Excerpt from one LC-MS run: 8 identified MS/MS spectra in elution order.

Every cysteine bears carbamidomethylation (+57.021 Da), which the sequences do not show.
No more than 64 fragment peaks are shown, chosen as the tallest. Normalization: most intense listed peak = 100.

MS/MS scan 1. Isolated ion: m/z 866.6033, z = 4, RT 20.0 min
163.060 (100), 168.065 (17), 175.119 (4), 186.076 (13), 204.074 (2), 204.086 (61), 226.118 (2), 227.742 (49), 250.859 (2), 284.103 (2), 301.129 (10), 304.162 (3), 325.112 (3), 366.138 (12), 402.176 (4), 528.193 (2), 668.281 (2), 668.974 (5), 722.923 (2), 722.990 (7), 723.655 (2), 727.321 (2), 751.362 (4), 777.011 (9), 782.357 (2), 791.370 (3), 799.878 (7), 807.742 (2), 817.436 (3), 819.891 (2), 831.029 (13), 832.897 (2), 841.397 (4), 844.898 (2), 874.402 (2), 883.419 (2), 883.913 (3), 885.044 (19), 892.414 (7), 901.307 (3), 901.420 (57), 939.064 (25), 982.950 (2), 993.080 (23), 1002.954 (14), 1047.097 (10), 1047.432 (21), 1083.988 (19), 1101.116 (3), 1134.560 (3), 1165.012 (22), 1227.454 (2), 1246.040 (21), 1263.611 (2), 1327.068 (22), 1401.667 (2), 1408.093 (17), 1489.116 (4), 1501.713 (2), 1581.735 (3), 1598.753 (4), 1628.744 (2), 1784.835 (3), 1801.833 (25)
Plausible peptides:
1) YHTHEN[+1864.6342]GTLEIER	probable
PTMs: an N-glycan of composition HexNAc2Hex9 on N6; Formula: C138H219N23O79; Precursor neutral mass: 3462.384 Da
Fragment assignments:
168.065,oxonium HexNAc-2H2O
175.119,y1
186.076,oxonium HexNAc-H2O
204.086,oxonium HexNAc
301.129,b2
304.162,y2
366.138,oxonium HexHexNAc
402.176,b3
528.193,oxonium Hex2HexNAc
668.281,b5
668.974,Y2(3+)
722.990,Y3(3+)
777.011,Y4(3+)
799.878,Y0(2+)
817.436,y7
831.029,Y5(3+)
901.420,Y1(2+)
1002.954,Y2(2+)
1083.988,Y3(2+)
1165.012,Y4(2+)
1246.040,Y5(2+)
1598.753,Y0
1801.833,Y1

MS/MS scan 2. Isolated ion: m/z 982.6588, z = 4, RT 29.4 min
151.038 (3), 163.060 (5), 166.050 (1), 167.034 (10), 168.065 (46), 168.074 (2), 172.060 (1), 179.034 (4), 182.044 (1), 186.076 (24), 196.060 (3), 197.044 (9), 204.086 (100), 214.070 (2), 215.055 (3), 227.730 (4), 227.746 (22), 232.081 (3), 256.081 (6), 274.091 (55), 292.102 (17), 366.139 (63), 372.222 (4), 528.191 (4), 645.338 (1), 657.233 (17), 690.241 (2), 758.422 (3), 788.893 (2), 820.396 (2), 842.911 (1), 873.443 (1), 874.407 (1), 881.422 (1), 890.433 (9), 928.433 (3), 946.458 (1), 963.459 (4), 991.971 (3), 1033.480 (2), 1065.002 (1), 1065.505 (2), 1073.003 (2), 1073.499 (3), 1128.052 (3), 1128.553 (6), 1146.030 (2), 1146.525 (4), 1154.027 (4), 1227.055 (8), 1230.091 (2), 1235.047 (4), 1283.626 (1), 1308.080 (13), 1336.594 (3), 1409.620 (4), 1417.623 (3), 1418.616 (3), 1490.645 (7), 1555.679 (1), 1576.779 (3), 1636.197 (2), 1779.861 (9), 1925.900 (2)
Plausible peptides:
1) KN[+2350.8304]STLCDLCIGPAK	probable
PTMs: an N-glycan of composition HexNAc4Hex5Fuc1NeuAc2 on N2; Formula: C155H259N25O87S2; Precursor neutral mass: 3926.606 Da
Fragment assignments:
168.065,oxonium HexNAc-2H2O
186.076,oxonium HexNAc-H2O
204.086,oxonium HexNAc
274.091,oxonium NeuAc-H2O
292.102,oxonium NeuAc
366.139,oxonium HexHexNAc
372.222,y4
528.191,oxonium Hex2HexNAc
645.338,y6
657.233,oxonium HexHexNAcNeuAc
758.422,y7
788.893,Y0(2+)
873.443,y8
890.433,Y1(2+)
963.459,Y1+Fuc(2+)
991.971,Y2(2+)
1033.480,y9
1065.002,Y2+Fuc(2+)
1065.505,Y2+Fuc(2+) iso1
1073.003,Y3(2+)
1073.499,Y3(2+) iso1
1128.553,y10-18
1154.027,Y4(2+)
1235.047,Y5(2+)
1576.779,Y0
1779.861,Y1
1925.900,Y1+Fuc

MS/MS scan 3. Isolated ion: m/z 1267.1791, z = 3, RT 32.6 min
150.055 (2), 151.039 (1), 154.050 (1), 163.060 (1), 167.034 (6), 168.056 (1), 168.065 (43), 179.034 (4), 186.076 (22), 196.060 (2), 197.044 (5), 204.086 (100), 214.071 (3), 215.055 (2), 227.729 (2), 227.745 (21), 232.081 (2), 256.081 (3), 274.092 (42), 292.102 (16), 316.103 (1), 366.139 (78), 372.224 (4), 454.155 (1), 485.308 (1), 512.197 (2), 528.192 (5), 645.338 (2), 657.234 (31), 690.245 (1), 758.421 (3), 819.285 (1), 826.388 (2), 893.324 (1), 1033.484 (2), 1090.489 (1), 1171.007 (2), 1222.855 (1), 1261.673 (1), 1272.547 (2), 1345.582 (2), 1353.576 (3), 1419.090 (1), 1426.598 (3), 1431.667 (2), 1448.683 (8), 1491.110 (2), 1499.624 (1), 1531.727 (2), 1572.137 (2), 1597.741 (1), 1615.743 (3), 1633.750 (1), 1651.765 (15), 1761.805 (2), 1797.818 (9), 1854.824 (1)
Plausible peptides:
1) N[+2350.8304]STLCDLCIGPAK	probable
PTMs: an N-glycan of composition HexNAc4Hex5Fuc1NeuAc2 on N1; Formula: C149H247N23O86S2; Precursor neutral mass: 3798.515 Da
Fragment assignments:
168.065,oxonium HexNAc-2H2O
186.076,oxonium HexNAc-H2O
204.086,oxonium HexNAc
274.092,oxonium NeuAc-H2O
292.102,oxonium NeuAc
366.139,oxonium HexHexNAc
372.224,y4
485.308,y5
512.197,oxonium HexHexNAcFuc
528.192,oxonium Hex2HexNAc
645.338,y6
657.234,oxonium HexHexNAcNeuAc
758.421,y7
826.388,Y1(2+)
1033.484,y9
1171.007,Y5(2+)
1448.683,Y0
1651.765,Y1
1797.818,Y1+Fuc

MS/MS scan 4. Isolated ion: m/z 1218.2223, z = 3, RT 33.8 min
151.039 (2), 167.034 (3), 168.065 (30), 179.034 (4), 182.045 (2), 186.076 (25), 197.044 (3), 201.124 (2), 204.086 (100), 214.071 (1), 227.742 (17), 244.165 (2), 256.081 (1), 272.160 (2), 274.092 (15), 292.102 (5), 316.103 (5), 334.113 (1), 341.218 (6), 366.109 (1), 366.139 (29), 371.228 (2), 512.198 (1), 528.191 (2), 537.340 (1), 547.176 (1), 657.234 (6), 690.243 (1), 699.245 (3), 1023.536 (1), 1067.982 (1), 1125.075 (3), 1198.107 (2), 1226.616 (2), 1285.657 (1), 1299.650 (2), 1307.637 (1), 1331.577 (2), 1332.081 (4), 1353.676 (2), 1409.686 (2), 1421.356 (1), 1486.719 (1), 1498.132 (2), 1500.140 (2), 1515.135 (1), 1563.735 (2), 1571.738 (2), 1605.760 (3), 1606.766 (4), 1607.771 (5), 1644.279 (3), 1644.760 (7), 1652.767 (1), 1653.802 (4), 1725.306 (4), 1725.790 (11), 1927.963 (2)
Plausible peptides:
1) VSVVNSTLAEAHWDPVPPK plus an N-glycan near 1607 Da; its composition is open	probable
Precursor neutral mass: 3651.645 Da
Fragment assignments:
168.065,oxonium HexNAc-2H2O
186.076,oxonium HexNAc-H2O
204.086,oxonium HexNAc
244.165,y2
341.218,y3
366.139,oxonium HexHexNAc
512.198,oxonium HexHexNAcFuc
528.191,oxonium Hex2HexNAc
537.340,y5
1023.536,Y0(2+)
1125.075,Y1(2+)
1198.107,Y1+Fuc(2+)
1226.616,Y2(2+)
1299.650,Y2+Fuc(2+)
1307.637,Y3(2+)
1606.766,b15
1607.771,b15 iso1

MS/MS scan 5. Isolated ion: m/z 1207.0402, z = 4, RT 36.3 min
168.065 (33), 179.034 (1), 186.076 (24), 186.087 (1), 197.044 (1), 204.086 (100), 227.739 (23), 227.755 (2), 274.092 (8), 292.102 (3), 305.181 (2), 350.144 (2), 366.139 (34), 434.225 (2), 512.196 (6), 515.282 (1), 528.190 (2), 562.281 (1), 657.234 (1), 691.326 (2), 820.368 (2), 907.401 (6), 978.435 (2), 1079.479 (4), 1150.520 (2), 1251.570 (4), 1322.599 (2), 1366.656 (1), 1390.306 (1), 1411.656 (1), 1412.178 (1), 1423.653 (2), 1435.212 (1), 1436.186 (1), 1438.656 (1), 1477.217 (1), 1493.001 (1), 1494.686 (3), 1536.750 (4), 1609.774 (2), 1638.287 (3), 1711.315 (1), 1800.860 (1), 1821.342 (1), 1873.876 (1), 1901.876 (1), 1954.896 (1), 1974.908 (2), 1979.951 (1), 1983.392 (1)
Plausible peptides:
1) LHPNVTLDGESLVATATATASEEQEGTK plus an N-glycan near 1956 Da; its composition is open	probable
Precursor neutral mass: 4824.132 Da
Fragment assignments:
168.065,oxonium HexNAc-2H2O
186.076,oxonium HexNAc-H2O
204.086,oxonium HexNAc
305.181,y3
366.139,oxonium HexHexNAc
434.225,y4
512.196,oxonium HexHexNAcFuc
528.190,oxonium Hex2HexNAc
562.281,y5
691.326,y6
820.368,y7
907.401,y8
978.435,y9
1079.479,y10
1150.520,y11
1251.570,y12
1322.599,y13
1423.653,y14
1435.212,Y0(2+)
1494.686,y15
1536.750,Y1(2+)
1609.774,Y1+Fuc(2+)
1638.287,Y2(2+)
1711.315,Y2+Fuc(2+)
1979.951,y20

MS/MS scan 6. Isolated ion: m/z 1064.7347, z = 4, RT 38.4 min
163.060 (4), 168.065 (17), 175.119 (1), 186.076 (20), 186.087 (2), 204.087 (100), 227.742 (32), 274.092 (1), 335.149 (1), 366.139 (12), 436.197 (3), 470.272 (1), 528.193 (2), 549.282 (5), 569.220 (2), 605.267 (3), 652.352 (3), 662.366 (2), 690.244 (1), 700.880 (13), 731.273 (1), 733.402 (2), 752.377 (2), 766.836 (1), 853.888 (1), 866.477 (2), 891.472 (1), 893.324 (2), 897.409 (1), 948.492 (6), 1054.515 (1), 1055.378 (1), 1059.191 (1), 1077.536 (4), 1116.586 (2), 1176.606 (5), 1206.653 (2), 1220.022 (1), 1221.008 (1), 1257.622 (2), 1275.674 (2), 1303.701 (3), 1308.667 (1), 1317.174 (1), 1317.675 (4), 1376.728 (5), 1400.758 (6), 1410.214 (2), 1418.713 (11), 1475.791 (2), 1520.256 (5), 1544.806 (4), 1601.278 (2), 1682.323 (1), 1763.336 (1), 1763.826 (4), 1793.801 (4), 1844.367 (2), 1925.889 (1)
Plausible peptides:
1) GSQGQFPLTQN[+1622.5816]VTVVEGGTAILTCR	probable
PTMs: an N-glycan of composition HexNAc4Hex5 on N11; Formula: C174H287N37O83S; Precursor neutral mass: 4254.910 Da
Fragment assignments:
168.065,oxonium HexNAc-2H2O
175.119,y1
186.076,oxonium HexNAc-H2O
186.087,int. QG
204.087,oxonium HexNAc
335.149,y2
366.139,oxonium HexHexNAc
436.197,y3
528.193,oxonium Hex2HexNAc
549.282,y4
605.267,b6
662.366,y5
733.402,y6
891.472,y8
948.492,y9
1077.536,y10
1176.606,y11
1257.622,b12
1275.674,y12
1317.174,Y0(2+)
1317.675,Y0(2+) iso1
1376.728,y13
1418.713,Y1(2+)
1475.791,y14
1520.256,Y2(2+)
1601.278,Y3(2+)
1763.336,Y5(2+)
1763.826,Y5(2+) iso1

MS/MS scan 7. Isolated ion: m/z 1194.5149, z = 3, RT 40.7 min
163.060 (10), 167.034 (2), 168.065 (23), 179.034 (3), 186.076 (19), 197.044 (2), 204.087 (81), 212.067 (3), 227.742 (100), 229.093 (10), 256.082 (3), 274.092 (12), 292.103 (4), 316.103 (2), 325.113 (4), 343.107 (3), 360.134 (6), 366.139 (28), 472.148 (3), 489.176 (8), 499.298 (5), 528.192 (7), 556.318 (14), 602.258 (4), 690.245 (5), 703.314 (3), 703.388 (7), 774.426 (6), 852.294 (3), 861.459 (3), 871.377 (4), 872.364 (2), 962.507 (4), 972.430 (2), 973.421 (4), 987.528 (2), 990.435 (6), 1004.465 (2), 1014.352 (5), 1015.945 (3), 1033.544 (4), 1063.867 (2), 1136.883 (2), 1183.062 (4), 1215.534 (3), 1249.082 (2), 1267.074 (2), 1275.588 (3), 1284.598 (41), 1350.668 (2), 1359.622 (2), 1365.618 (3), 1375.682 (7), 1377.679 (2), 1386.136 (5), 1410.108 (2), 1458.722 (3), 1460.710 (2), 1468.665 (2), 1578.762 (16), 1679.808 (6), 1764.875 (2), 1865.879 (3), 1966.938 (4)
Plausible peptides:
1) NNMEITWTPMNATSAFGPNLR with an N-glycan of about 1216 Da, composition not settled	probable
Precursor neutral mass: 3580.523 Da
Fragment assignments:
168.065,oxonium HexNAc-2H2O
186.076,oxonium HexNAc-H2O
204.087,oxonium HexNAc
212.067,b2-17
229.093,b2
343.107,b3-17
360.134,b3
366.139,oxonium HexHexNAc
472.148,b4-17
489.176,b4
499.298,y4
528.192,oxonium Hex2HexNAc
556.318,y5
602.258,b5
703.314,b6
703.388,y6
774.426,y7
861.459,y8
871.377,b7-18
872.364,b7-17
962.507,y9
972.430,b8-18
990.435,b8
1033.544,y10
1183.062,Y0(2+)
1284.598,Y1(2+)
1375.682,y13
1386.136,Y2(2+)
1458.722,y14-18

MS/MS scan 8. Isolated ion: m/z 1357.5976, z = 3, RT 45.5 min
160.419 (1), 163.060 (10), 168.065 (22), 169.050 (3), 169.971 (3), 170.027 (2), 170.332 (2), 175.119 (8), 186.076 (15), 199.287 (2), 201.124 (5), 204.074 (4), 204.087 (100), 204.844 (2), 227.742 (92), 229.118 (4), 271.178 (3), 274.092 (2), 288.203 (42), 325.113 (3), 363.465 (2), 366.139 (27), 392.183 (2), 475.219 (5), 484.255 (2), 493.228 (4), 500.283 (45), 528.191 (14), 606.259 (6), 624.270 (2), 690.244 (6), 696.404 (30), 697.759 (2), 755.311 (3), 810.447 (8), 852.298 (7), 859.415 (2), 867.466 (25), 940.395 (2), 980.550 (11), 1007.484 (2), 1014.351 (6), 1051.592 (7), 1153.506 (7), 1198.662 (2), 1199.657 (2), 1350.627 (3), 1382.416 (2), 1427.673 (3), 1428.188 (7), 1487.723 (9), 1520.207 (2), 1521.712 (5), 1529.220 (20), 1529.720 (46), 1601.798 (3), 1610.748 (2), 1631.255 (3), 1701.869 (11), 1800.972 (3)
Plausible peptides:
1) DIYTMMGQN[+1216.4229]VTLECFALGNPVPDIR	probable
PTMs: an N-glycan of composition HexNAc2Hex5 on N9; Formula: C170H272N34O74S3; Precursor neutral mass: 4069.771 Da
Fragment assignments:
168.065,oxonium HexNAc-2H2O
175.119,y1
186.076,oxonium HexNAc-H2O
201.124,a2
204.087,oxonium HexNAc
229.118,b2
271.178,y2-17
288.203,y2
366.139,oxonium HexHexNAc
392.183,b3
475.219,b4-18
493.228,b4
500.283,y4
528.191,oxonium Hex2HexNAc
606.259,b5-18
624.270,b5
696.404,y6
755.311,b6
810.447,y7
867.466,y8
940.395,b8
980.550,y9
1051.592,y10
1153.506,b10
1198.662,y11
1199.657,y11 iso1
1350.627,b12-17
1427.673,Y0(2+)
1487.723,y13
1529.220,Y1(2+)
1529.720,Y1(2+) iso1
1701.869,y15

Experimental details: The peptides result from digestion with trypsin. Fragmentation used: HCD.